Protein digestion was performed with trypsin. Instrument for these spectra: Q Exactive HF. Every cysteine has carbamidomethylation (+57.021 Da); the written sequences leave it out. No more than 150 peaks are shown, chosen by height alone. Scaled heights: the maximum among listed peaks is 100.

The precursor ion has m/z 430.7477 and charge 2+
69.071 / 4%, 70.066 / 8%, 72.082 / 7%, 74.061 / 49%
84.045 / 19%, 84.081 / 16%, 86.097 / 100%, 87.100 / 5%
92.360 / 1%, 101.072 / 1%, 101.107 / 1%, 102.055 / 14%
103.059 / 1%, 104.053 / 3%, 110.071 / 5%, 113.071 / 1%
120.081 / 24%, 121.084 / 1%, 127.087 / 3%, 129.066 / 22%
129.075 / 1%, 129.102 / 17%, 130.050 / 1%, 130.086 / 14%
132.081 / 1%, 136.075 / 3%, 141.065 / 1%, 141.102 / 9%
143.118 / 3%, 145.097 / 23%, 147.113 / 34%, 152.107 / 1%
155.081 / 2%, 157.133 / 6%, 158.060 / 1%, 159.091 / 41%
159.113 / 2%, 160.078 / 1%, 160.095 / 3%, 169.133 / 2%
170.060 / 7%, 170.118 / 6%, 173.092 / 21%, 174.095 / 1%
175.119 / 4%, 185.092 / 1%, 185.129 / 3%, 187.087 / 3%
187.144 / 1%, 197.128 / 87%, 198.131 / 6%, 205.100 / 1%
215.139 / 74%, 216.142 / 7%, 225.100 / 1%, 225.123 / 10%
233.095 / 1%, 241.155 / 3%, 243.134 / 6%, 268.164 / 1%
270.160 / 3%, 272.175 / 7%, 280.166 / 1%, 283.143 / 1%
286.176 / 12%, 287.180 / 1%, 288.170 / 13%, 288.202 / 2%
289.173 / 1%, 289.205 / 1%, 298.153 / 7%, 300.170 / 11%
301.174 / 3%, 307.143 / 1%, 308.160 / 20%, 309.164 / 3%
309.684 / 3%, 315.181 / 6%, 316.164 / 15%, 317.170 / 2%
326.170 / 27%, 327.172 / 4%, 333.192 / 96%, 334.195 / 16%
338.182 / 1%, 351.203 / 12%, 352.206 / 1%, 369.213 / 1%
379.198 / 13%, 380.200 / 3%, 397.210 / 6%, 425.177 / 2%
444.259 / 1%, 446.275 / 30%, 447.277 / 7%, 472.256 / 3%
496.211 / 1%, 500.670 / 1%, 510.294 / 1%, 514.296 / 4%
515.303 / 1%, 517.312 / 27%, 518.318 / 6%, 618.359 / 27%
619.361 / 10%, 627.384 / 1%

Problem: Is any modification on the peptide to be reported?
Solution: No, none to report.

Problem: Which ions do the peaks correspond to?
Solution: {"147.113": "y1 +K", "333.192": "y2 +W", "446.275": "y3 +I", "517.312": "y4 +A", "618.359": "y5 +T", "309.684": "y5++", "243.134": "b2 +EI", "129.102": "y1-H2O", "130.086": "y1-NH3", "315.181": "y2-H2O", "316.164": "y2-NH3", "225.123": "b2-H2O", "326.170": "b3-H2O", "397.210": "b4-H2O", "510.294": "b5-H2O", "102.055": "a1", "215.139": "a2", "145.097": "int. TA-CO", "155.081": "int. TA-H2O", "157.133": "int. AI-CO", "173.092": "int. TA", "185.129": "int. AI", "268.164": "int. ITA-H2O", "272.175": "int. IW-CO", "286.176": "int. ITA", "300.170": "int. IW", "472.256": "int. TAIW", "74.061": "imm T", "84.045": "imm E-H2O", "84.081": "imm K-NH3", "86.097": "imm L/I", "101.107": "imm K", "159.091": "imm W", "87.100": "imm L/I isotope", "103.059": "a1 isotope", "160.095": "imm W isotope", "174.095": "int. TA isotope", "216.142": "a2 isotope", "287.180": "int. ITA isotope", "301.174": "int. IW isotope", "317.170": "y2-NH3 isotope", "327.172": "b3-H2O isotope", "334.195": "y2 isotope", "447.277": "y3 isotope", "518.318": "y4 isotope", "619.361": "y5 isotope"}

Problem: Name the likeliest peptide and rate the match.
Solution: EITAIWK, 0.99

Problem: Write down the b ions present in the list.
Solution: b2.

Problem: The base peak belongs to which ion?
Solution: You are looking at imm L/I at m/z 86.097, which corresponds to the immonium ion of leucine or isoleucine.

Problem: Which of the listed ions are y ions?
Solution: y1, y2, y3, y4 and y5.

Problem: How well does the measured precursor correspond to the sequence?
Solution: Against the calculated m/z of 430.7475, the error is +0.6 ppm.